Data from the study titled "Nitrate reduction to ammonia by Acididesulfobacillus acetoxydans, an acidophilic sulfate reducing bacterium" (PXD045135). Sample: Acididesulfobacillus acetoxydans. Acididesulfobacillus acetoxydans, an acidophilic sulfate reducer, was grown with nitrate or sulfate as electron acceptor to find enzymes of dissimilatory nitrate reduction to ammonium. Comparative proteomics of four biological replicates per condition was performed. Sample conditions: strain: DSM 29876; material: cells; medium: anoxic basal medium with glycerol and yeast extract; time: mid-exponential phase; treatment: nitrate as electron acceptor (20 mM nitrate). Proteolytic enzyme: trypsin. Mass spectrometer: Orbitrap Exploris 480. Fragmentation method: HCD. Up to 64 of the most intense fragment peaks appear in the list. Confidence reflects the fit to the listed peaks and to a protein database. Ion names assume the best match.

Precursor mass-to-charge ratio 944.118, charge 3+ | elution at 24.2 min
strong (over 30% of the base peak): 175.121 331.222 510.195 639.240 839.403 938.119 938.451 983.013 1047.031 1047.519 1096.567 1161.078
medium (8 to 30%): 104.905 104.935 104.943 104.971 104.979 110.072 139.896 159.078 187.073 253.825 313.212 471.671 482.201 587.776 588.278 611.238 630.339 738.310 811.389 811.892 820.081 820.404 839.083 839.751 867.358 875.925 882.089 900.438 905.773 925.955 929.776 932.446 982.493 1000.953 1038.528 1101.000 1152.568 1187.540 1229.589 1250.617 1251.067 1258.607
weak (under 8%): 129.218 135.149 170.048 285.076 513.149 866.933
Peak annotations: y1+ +R = 175.121 | y2+ +R = 331.222 | y5+ +SPD = 630.339 | y9++ = 587.776 | y13++ = 811.389 | y15++ +TK = 925.955 | y16++ +L = 982.493 | y17++ +E = 1047.031 | y18++ +V = 1096.567 | y19++ +E = 1161.078 | y20++ +H = 1229.589 | y21+++ +G = 839.083 | y23+++ +AE = 905.773 | b2+ +DA = 187.073 | b5+ +EGH = 510.195 | b6+ +E = 639.240 | b7+ +V = 738.310 | b8+ +E = 867.358 | b19++ = 1101.000 | y2-H2O+ = 313.212 | y14-NH3++ = 866.933 | y17-NH3++ = 1038.528 | y19-NH3++ = 1152.568 | b15-NH3++ = 820.404 | a2+ = 159.078 | a5+ = 482.201 | p-H2O+++ = 938.119 | p-NH3+++ = 938.451 | immonium H = 110.072 | y9++ isotope = 588.278 | y13++ isotope = 811.892
Rank 1: DAEGHEVELTKGNYLHFMESPDRR
Conf.: almost certain, 99%
PTMs: none
Protein: Oligopeptidase F (DEACI_1797, A0A8S0WN92)
Residues: 189-212
Precursor neutral mass: 2829.332 Da
Residues the ladder does not order: T10-K11, G12-L15, H16-E19, S20-D22